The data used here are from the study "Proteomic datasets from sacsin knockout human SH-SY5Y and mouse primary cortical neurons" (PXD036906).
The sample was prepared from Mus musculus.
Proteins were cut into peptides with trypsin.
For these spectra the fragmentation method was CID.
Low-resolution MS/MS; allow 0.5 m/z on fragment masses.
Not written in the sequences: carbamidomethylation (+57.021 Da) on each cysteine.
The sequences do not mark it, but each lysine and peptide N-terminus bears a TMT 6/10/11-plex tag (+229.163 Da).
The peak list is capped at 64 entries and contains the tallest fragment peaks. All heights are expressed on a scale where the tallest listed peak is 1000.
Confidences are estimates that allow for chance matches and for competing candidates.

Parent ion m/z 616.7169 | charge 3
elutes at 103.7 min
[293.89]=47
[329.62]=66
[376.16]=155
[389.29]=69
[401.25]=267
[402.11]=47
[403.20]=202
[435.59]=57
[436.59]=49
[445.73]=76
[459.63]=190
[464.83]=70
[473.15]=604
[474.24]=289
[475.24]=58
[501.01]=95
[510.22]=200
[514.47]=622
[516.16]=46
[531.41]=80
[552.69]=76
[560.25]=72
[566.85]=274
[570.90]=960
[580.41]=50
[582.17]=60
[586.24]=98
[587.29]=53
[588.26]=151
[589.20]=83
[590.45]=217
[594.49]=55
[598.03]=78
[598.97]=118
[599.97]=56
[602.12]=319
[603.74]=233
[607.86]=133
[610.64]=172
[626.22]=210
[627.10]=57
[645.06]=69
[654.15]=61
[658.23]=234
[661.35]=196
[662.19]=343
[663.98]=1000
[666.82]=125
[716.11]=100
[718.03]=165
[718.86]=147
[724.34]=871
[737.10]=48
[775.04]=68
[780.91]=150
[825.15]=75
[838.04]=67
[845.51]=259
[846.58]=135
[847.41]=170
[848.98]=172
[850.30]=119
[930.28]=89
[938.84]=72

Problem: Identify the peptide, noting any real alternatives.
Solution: KAFLTLAEDILR
Match probability: 99%

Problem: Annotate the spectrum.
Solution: b9++ = 724.34, b7++ = 602.12, b6++ = 566.85, y3 = 401.25, b3++ = 403.20, b10++ = 780.91, b8++ = 666.82, y3 M+1 = 402.11

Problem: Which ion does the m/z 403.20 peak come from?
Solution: That's b3++ at m/z 403.20, in other words the first 3 residues (KAF), charge 2+.